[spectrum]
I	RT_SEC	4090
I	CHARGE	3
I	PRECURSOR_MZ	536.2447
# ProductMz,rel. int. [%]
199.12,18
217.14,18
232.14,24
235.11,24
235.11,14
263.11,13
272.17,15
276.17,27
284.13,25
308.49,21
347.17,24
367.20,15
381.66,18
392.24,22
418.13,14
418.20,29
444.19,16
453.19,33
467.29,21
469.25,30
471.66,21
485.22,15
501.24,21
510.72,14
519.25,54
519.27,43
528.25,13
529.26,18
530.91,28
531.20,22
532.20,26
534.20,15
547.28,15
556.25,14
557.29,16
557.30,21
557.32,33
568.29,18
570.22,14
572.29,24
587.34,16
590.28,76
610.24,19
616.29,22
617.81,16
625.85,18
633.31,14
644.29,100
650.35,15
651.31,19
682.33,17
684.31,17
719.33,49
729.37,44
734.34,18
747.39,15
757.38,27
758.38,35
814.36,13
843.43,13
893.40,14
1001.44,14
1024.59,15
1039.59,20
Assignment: DFMHLIMEATADGR 99%
Chemical formula: C68H107N19O22S2
Precursor error: -9.7 ppm
Bond coverage: 10 of 13
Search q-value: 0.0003
Measured neutral mass: 1605.712 Da
Annotated peaks: 644.29 is b(5), 590.28 is y(6), 519.25 is y(5), 719.33 is y(7), 418.20 is y(4), 757.38 is b(6), 347.17 is y(3), 235.11 is a(2), 232.14 is y(2), 572.29 is y(6)-18, 616.29 is a(5), 531.20 is b(4), 501.24 is y(5)-18, 529.26 is int FMHL, 263.11 is b(2)

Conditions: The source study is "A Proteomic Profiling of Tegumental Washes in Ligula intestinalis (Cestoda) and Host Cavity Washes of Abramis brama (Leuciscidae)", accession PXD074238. Cleavage enzyme: trypsin. The instrument in this experiment was timsTOF Pro.